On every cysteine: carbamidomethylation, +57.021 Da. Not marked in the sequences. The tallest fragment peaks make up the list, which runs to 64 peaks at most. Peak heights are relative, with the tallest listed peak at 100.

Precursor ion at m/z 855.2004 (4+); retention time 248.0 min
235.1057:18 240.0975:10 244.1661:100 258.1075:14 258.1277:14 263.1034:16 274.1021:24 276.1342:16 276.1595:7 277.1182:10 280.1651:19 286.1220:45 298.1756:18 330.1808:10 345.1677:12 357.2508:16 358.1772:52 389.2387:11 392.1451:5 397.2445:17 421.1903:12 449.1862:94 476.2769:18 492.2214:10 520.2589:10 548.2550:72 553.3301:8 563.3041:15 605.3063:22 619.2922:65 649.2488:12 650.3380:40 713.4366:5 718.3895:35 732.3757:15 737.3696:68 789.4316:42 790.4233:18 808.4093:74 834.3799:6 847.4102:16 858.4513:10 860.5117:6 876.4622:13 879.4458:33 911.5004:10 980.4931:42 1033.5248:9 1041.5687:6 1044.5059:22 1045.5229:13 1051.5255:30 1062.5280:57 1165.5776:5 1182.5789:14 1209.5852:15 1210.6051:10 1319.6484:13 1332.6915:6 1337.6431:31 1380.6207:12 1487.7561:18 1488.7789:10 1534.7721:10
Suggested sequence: HPQELLASADFQPVPSIVGVNNNEFGWLIPK picked at isotope +1
Chance of being right: 0.90
Other possibilities: -
Mods: none; Calculated monoisotopic mass: 3415.7565 Da; Intensity explained: 34%; Bonds covered: 13 of 30
Matched peaks: y2 at 244.1661 | internal SAD at 274.1021 | internal PSI-H2O at 280.1651 | internal PSI at 298.1756 | b3-H2O at 345.1677 | y3 at 357.2508 | internal VPSI at 397.2445 | b4 at 492.2214 | b5 at 605.3063 | y6 at 713.4366 | b6 at 718.3895 | b7 at 789.4316 | b8-H2O at 858.4513 | y7 at 860.5117 | b8 at 876.4622 | b10-H2O at 1044.5059 | b10 at 1062.5280 | b11 at 1209.5852 | b12-H2O at 1319.6484 | b12 at 1337.6431 | y13 at 1487.7561

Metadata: The sample comes from Homo sapiens. Sample details: material: colon mucosa biopsy; clinical group: rheumatoid arthritis, gastrointestinal healthy; method: label-free LC-MS/MS, Q Exactive Plus, positive DDA. Proteins were digested with trypsin. Frag. method: HCD.